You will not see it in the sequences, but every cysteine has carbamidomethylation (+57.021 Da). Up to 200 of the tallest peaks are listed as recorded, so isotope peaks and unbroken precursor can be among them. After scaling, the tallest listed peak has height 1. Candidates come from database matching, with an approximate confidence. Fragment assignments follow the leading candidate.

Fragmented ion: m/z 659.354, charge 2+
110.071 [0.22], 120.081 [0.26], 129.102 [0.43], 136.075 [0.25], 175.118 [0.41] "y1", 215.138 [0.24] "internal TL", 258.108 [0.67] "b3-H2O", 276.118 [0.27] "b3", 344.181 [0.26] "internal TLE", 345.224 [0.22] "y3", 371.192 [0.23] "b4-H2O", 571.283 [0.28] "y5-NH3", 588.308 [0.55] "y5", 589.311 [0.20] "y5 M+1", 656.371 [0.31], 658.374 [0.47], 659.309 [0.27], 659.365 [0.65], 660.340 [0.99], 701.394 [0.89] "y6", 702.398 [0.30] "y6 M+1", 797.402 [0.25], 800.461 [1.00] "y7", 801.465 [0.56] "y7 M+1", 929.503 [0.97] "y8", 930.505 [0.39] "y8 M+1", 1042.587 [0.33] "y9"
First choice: SSTLEVIQDAVR - confident
PTMs: none
Theoretical neutral mass: 1316.6936 Da
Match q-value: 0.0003

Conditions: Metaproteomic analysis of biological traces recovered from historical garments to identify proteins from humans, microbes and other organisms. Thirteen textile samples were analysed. Sample details: material: biological traces on historical clothing; extract: SDS-PAGE single band, trypsin digest. Protein cleavage by trypsin. Which instrument? Orbitrap Astral.